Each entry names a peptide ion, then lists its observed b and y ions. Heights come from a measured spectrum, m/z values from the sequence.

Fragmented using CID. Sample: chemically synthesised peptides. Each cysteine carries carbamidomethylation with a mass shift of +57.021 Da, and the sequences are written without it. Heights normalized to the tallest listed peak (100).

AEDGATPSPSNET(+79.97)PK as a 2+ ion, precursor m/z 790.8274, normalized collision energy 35
244.1656,2 y2
316.1139,2 b3
373.1354,2 b4
425.1796,2 y3
426.6786,2 y7++
444.1725,5 b5
470.1946,1 y8++
518.7210,4 y9++
545.2202,20 b6
554.2222,1 y4
569.2448,6 y10++
633.2741,2 y12++
642.2729,2 b7
668.2651,2 y5
690.7876,6 y13++
729.3050,4 b8
755.2971,4 y6
852.3499,12 y7
913.3898,14 b10
939.3819,7 y8
1027.4327,1 b11
1036.4347,100 y9
1137.4824,22 y10
1156.4753,1 b12
1265.5409,2 y12

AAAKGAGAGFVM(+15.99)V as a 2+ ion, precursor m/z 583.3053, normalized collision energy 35
214.1186,2 b3
265.1216,46 y2
328.1797,1 b9++
342.2136,5 b4
364.1901,20 y3
399.2350,3 b5
401.7140,3 b10++
451.2481,25 b11++
470.2722,32 b6
476.7497,1 y10++
511.2585,23 y4
512.2682,26 y11++
524.7659,63 b12++
527.2936,10 b7
547.7868,3 y12++
568.2800,23 y5
598.3307,26 b8
639.3171,9 y6
655.3522,9 b9
696.3385,32 y7
767.3756,2 y8
802.4206,37 b10
824.3971,17 y9
901.4890,100 b11
952.4921,6 y10
1023.5292,4 y11
1048.5244,2 b12

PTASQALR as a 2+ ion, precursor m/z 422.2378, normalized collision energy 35
175.1190,8 y1
199.1077,22 b2
270.1448,4 b3
288.2030,5 y2
357.1768,4 b4
359.2401,9 y3
373.7114,4 y7++
485.2354,3 b5
487.2987,14 y4
556.2725,3 b6
574.3307,29 y5
645.3679,100 y6
669.3566,4 b7
746.4155,33 y7

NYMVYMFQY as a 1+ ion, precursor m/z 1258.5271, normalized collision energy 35
409.1540,9 b3
457.2082,4 y3
508.2224,13 b4
588.2487,6 y4
671.2858,27 b5
751.3120,32 y5
802.3262,57 b6
850.3804,14 y6
949.3947,96 b7
981.4209,9 y7
1077.4532,100 b8
1144.4843,3 y8

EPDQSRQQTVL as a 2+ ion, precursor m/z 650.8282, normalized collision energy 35
231.1703,13 y2
332.2180,3 y3
460.2766,3 y4
535.7467,16 b9++
585.2809,100 b10++
588.3351,6 y5
744.4363,6 y6
831.4683,10 y7
959.5269,3 y8
969.4385,6 b8
1070.4861,3 b9

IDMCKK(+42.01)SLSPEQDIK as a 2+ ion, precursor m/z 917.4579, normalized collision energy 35
260.1969,4 y2
360.1588,2 b3
375.2238,4 y3
503.2824,9 y4
520.1894,5 b4
601.7990,1 b10++
632.3250,3 y5
648.2844,6 b5
657.8668,6 y11++
666.3203,1 b11++
729.3777,75 y6
730.3496,12 b12++
737.8821,10 y12++
787.8631,12 b13++
803.4024,100 y13++
816.4098,70 y7
818.3899,34 b6
844.4052,7 b14++
860.9158,10 y14++
905.4219,12 b7
929.4938,12 y8
1016.5259,62 y9
1018.5060,42 b8
1105.5381,45 b9
1186.6313,40 y10
1314.7263,9 y11
1331.6334,8 b11
1459.6920,6 b12
1474.7570,1 y12
1574.7189,47 b13
1687.8030,5 b14

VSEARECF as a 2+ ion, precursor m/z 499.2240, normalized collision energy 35
166.0863,20 y1
187.1077,29 b2
272.1479,3 b5++
316.1503,4 b3
326.1169,16 y2
336.6692,3 b6++
387.1874,7 b4
406.1738,17 y6++
416.6845,56 b7++
449.6898,29 y7++
455.1595,10 y3
543.2885,17 b5
611.2606,20 y4
672.3311,18 b6
682.2977,45 y5
811.3403,100 y6
832.3618,35 b7
898.3723,37 y7